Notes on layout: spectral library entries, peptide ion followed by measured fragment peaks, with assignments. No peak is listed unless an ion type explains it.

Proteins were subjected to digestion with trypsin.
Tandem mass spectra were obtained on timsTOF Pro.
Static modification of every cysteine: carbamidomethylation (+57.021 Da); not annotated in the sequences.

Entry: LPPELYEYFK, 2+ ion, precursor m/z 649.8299
    1088.517 76 y8
    991.467 15 y7
    862.429 15 y6
    795.342 7 int(PELYEY)
    749.345 11 y5
    729.341 9 int(PPELYE)
    593.287 100 y9 2+
    544.760 37 y8 2+
    503.244 10 int(PELY)
    457.246 12 y3
    324.155 9 int(PPE)
Reliability: 99%

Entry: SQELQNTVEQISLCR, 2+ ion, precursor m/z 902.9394
    1460.761 15 y12
    1004.515 11 y8
    905.452 36 y7
    859.421 14 y14 2+
    784.335 17 b7-NH3
    776.394 16 y6
    648.339 14 y5
    535.257 100 y4
    371.186 18 int(QEL)
Reliability: 99%

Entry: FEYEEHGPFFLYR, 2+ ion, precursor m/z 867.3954
    1165.556 32 y9
    1036.525 71 y8
    899.462 100 y7
    892.349 25 b7
    842.449 79 y6
    835.320 100 b6
    807.316 25 a6
    793.862 39 y12 2+
    729.333 99 y11 2+
    569.216 81 b4
    518.764 26 y8 2+
    440.169 34 b3
    422.149 31 int(EYE)
Reliability: 99%